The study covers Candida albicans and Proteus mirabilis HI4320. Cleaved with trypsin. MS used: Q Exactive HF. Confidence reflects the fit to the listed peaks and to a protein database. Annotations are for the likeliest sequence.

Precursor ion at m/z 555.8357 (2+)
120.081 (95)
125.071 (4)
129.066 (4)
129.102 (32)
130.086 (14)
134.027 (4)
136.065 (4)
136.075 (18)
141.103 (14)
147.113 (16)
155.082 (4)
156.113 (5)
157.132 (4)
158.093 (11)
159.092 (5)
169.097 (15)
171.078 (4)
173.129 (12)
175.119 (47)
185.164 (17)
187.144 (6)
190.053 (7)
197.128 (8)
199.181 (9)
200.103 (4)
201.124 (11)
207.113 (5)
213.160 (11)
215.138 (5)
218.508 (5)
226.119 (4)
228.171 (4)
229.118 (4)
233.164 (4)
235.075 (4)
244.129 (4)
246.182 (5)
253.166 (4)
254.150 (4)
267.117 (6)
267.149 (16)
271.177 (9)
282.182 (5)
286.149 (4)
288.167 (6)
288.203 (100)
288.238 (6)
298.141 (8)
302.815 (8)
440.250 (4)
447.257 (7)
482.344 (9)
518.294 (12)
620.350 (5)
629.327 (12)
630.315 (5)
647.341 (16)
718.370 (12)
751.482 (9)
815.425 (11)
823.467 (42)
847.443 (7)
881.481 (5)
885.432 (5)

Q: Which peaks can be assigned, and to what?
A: 175.119 (y1 +R), 288.203 (y2 +L), 629.327 (y5 +PED), 213.160 (b2 +VL), 482.344 (b4 +LR), 823.467 (b7 +PED), 158.093 (y1-NH3), 271.177 (y2-NH3), 881.481 (y7-NH3), 233.164 (b4-NH3++), 185.164 (a2)

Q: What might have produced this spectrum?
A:
1. VLLRPEDLR (98%)
Looks chimeric with: FFPAEASGGVK, charge 2, m/z 555.29; its peaks: 147.113 (y1), 246.182 (y2), 447.257 (y5), 518.294 (y6), 718.370 (y8), 815.425 (y9)